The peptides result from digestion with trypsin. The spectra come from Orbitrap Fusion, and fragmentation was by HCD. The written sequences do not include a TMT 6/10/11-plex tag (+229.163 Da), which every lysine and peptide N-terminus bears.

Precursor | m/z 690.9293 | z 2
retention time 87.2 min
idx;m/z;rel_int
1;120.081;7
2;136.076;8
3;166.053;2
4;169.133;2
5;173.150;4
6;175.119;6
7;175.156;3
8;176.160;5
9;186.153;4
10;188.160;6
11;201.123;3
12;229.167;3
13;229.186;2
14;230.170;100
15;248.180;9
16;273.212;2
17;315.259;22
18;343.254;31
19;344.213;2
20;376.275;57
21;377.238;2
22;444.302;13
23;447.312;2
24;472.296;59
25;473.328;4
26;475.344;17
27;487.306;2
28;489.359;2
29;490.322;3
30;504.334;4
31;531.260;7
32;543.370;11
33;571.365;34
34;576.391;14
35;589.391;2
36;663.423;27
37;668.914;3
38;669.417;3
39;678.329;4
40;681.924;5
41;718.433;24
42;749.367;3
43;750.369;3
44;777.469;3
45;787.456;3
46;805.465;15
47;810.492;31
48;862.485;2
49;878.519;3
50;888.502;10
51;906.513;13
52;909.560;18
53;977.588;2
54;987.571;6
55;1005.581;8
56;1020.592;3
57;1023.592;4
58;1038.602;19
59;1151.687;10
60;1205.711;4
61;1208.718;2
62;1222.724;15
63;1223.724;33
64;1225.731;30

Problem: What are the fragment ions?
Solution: 376.275 [y1 +K], 475.344 [y2 +V], 576.391 [y3 +T], 663.423 [y4 +S], 810.492 [y5 +F], 909.560 [y6 +V], 1038.602 [y7 +E], 343.254 [b1 +L], 472.296 [b2 +E], 571.365 [b3 +V], 718.433 [b4 +F], 805.465 [b5 +S], 906.513 [b6 +T], 1005.581 [b7 +V], 1020.592 [y7-18], 787.456 [b5-18], 888.502 [b6-18], 987.571 [b7-18], 315.259 [a1], 444.302 [a2], 543.370 [a3], 777.469 [a5], 878.519 [a6], 977.588 [a7], 681.924 [precursor-18(2+)], 201.123 [TV internal], 120.081 [immonium F], 230.170 [tag ion]

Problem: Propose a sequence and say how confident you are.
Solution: LEVFSTVK 99%

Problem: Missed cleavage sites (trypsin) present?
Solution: None.

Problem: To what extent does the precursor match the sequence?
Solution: Theoretical m/z 690.9288; mass error +0.8 ppm.